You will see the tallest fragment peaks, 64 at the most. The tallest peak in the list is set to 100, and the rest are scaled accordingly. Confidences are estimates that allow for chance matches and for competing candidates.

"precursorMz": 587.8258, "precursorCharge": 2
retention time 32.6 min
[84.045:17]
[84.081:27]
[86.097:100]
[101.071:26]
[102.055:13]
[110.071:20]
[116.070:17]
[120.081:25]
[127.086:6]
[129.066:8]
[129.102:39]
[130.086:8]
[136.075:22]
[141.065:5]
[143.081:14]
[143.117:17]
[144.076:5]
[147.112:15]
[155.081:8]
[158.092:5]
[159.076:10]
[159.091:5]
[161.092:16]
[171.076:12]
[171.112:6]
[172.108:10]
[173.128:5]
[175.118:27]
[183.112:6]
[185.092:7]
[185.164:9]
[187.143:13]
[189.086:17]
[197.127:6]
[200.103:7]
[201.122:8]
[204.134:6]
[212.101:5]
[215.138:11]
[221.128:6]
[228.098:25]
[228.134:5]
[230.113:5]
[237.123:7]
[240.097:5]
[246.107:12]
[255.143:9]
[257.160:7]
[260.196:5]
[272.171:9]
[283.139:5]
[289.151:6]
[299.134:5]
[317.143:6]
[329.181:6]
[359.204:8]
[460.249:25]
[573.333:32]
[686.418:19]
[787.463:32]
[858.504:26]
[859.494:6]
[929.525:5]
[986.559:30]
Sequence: STGAATLLTSPR [99%]
Monoisotopic mass: 1173.6354 Da
Precursor error: +1.4 ppm
Source protein: ABC transporter domain-containing protein (PTTT1_LOCUS23513, A0A8J9T3L7)
Taxon: Phaeodactylum tricornutum
Measured neutral mass: 1173.637 Da
Peak annotations: 175.118 -> y_1+ +R, 272.171 -> y_2+ +P, 359.204 -> y_3+ +S, 460.249 -> y_4+ +T, 573.333 -> y_5+ +L, 686.418 -> y_6+ +L, 787.463 -> y_7+ +T, 858.504 -> y_8+ +A, 986.559 -> y_10+ +GA, 189.086 -> b_2+ +ST, 246.107 -> b_3+ +G, 317.143 -> b_4+ +A, 158.092 -> y_1-NH3+, 255.143 -> y_2-NH3+, 171.076 -> b_2-H2O+, 228.098 -> b_3-H2O+, 299.134 -> b_4-H2O+, 161.092 -> a_2+, 289.151 -> a_4+, 101.071 -> internal GA-CO, 129.066 -> internal GA, 141.065 -> internal TG-H2O, 143.081 -> internal AA, 159.076 -> internal TG, 185.092 -> internal SP, 187.143 -> internal TL-CO, 197.127 -> internal TL-H2O, 200.103 -> internal GAA, 212.101 -> internal TGA-H2O, 215.138 -> internal TL, 230.113 -> internal TGA, 86.097 -> immonium L/I

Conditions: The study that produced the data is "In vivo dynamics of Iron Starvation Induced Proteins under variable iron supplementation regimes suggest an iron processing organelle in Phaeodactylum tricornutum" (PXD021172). The sample was taken from Phaeodactylum tricornutum. Experimental condition: material: cells. The digestion used trypsin. Instrument | Q Exactive Plus.